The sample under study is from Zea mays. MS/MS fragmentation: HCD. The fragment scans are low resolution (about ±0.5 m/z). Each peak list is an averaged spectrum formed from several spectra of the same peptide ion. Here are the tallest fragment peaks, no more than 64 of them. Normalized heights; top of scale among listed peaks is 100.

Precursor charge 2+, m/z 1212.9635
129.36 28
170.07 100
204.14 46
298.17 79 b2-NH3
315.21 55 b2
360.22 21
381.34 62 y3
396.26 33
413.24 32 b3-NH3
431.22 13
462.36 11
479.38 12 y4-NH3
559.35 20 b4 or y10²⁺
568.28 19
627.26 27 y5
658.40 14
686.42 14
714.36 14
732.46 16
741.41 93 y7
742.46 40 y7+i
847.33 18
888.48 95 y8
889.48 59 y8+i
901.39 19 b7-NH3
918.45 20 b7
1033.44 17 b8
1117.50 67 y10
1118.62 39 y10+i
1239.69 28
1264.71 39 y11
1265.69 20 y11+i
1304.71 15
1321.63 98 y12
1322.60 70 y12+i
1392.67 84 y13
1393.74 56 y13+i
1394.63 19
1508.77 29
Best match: WQDEDDEDAGFNDFGGMDFSK - 0.99
Modifications: none | Intensity explained: 72% | Cleavages seen: 10 of 20